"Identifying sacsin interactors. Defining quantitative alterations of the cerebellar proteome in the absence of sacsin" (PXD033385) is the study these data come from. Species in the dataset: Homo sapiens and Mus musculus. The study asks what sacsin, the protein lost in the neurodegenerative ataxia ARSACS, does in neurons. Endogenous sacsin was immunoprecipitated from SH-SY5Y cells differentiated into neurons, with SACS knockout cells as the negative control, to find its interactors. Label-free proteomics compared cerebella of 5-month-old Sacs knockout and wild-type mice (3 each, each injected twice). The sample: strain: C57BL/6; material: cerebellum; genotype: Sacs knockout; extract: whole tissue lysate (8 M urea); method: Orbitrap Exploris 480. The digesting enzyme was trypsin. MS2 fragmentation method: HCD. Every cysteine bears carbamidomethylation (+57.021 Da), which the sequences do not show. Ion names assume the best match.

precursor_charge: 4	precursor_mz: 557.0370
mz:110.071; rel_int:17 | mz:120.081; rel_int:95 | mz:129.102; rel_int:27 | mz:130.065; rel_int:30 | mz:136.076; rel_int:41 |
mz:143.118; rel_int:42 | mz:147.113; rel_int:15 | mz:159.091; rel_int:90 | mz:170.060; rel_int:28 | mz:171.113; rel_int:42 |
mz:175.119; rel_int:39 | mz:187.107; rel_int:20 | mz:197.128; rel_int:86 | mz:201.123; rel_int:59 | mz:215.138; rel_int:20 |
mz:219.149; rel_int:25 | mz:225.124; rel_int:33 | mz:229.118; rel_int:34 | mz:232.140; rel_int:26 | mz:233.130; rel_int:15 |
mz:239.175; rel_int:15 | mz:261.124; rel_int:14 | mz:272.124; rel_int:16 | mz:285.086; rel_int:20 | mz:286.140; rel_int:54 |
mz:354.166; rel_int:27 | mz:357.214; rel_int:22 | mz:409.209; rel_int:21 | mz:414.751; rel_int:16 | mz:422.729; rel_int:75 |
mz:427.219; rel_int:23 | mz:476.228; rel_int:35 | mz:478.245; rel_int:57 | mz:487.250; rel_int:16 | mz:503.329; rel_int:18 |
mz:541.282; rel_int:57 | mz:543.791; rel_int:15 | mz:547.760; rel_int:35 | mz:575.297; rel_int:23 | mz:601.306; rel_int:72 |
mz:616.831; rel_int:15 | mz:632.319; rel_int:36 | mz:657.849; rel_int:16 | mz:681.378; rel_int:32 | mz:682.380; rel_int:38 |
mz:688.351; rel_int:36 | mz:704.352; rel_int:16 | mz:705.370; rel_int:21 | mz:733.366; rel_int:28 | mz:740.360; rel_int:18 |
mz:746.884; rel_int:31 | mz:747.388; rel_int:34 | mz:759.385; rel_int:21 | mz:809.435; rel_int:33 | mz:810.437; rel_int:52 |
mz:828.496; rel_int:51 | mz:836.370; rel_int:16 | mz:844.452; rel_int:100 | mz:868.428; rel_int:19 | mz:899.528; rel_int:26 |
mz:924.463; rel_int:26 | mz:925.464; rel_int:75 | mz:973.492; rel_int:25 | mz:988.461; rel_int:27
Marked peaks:
147.113 → y1 +K
503.329 → y4 +VTR
828.496 → y7 +PEV
414.751 → y7++
899.528 → y8 +A
616.831 → y10++ +WM[+15.9949]
746.884 → y12++ +PY
476.228 → b4
575.297 → b5 +V
632.319 → b6 +G
733.366 → b7 +T
129.102 → y1-H2O
705.370 → a7
136.076 → imm. Y
159.091 → imm. W
747.388 → y12++ 13C
Sequence: RSTMVGTPYWM[+15.9949]APEVVTRK (confidence 0.99)
Modifications: oxidation on M11 | Cleavages seen: 9 of 18 | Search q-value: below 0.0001 | Order taken from the database: R1-M4, P8-Y9, W10-M11, P13-V15, V16-R18